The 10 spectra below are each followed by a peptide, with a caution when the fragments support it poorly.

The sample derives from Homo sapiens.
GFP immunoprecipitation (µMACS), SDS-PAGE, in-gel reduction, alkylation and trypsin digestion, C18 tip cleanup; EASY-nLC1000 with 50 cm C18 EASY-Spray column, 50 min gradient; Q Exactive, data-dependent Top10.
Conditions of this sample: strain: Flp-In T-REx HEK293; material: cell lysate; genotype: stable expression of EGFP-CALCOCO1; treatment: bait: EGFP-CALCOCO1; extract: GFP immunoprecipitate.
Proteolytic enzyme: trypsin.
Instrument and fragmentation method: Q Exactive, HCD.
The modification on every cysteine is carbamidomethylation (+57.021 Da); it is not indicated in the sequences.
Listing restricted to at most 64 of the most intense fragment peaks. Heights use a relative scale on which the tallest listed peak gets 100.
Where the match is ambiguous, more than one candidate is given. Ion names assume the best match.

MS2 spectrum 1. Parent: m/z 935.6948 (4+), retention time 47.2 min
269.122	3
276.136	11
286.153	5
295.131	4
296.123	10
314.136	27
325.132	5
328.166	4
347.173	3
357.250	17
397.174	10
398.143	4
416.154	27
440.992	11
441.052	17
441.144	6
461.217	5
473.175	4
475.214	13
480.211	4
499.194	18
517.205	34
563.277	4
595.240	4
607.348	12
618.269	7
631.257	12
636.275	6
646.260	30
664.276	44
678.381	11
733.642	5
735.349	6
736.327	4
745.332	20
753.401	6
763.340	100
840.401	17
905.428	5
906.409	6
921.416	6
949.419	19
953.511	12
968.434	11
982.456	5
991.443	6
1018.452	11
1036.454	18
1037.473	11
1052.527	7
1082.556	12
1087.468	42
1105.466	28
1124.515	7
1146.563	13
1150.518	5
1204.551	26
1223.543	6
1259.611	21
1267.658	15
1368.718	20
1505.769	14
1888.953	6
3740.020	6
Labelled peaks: nothing assigned
What it could be: none found

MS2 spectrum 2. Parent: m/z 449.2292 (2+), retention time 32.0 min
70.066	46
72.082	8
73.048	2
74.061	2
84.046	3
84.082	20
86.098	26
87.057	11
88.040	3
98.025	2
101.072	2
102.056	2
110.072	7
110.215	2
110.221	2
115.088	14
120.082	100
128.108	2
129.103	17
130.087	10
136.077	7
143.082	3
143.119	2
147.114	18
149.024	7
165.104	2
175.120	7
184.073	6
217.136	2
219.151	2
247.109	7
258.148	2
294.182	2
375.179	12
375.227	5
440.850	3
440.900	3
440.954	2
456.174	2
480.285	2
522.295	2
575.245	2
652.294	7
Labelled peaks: nothing assigned
What it could be: unidentified

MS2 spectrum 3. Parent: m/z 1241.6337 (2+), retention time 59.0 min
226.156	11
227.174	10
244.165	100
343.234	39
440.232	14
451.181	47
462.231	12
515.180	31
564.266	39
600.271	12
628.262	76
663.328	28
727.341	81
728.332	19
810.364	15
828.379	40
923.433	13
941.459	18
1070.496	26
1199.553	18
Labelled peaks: nothing assigned
What it could be: none found

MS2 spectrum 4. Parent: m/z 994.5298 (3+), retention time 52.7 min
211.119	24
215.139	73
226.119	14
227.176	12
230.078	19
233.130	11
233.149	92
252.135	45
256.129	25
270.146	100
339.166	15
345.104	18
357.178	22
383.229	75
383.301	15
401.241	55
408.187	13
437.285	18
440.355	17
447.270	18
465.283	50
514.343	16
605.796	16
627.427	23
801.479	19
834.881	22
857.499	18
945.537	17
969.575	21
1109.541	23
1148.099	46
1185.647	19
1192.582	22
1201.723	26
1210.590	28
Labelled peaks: nothing assigned
What it could be: not identified

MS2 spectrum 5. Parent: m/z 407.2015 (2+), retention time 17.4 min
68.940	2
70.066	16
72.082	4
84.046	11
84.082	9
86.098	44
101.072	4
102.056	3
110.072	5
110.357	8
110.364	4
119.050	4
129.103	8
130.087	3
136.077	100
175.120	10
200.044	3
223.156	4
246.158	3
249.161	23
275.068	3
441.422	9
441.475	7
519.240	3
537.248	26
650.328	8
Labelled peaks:
imm(V): 72.082
imm(Y): 136.077
y1: 175.120
y2: 246.158
y6: 650.328
What it could be:
1. YAVSM(+15.99)AR | very weak

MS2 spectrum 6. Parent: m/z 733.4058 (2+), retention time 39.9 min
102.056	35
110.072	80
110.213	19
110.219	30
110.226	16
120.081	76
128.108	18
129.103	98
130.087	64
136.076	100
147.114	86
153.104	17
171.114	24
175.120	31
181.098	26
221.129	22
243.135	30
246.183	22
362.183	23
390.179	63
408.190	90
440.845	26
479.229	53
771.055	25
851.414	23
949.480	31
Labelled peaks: nothing assigned
What it could be: not identified

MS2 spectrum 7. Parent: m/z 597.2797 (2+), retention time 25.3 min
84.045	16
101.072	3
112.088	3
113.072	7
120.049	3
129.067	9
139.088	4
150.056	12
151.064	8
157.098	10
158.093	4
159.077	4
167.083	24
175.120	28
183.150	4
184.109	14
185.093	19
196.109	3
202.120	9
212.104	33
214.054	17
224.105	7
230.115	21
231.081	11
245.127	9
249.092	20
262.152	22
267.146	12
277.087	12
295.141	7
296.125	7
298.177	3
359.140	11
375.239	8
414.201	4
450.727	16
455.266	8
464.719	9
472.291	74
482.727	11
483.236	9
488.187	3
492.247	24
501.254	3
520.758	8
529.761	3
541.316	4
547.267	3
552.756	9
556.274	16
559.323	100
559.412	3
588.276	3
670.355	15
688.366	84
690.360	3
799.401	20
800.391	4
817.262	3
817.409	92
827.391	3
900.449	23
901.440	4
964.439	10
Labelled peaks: nothing assigned
What it could be: no peptide assigned

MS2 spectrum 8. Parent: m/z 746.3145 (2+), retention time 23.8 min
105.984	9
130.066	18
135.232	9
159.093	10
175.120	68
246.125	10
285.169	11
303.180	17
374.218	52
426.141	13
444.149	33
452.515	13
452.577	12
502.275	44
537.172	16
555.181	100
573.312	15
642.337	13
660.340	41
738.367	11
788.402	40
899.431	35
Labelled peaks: nothing assigned
What it could be: no peptide assigned

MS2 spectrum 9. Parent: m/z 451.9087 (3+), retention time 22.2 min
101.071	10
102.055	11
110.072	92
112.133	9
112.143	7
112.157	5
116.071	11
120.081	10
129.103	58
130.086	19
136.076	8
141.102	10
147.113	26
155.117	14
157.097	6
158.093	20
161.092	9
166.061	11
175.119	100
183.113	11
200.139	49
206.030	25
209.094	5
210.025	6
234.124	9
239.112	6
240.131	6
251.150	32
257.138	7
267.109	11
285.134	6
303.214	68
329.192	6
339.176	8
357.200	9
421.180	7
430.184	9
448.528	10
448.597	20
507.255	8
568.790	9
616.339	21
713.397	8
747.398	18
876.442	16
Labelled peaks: nothing assigned
What it could be: no peptide assigned

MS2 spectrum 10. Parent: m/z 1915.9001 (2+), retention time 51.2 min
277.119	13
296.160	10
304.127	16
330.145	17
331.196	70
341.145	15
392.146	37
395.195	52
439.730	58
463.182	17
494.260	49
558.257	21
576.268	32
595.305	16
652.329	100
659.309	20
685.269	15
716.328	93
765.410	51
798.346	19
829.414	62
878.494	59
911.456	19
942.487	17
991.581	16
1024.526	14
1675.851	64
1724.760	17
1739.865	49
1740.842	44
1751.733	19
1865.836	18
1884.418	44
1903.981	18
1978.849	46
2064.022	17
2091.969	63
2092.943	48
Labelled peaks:
b3-18: 330.145
y3-64: 331.196
int. PEN: 341.145
int. FED: 392.146
y3: 395.195
b4: 463.182
y4-64: 494.260
y4: 558.257
b5: 576.268
y5-64: 595.305
y6-64: 652.329
y5: 659.309
y6: 716.328
y7-64: 765.410
y7: 829.414
y8-64: 878.494
y8: 942.487
y9-64: 991.581
y15-64: 1675.851
y15: 1739.865
b16: 1751.733
b18: 1978.849
b19: 2091.969
What it could be:
1. AFEDLETDDFTTATGHINLPENSQELLLGTYM(+15.99)TK | strong
Intensity explained: 73%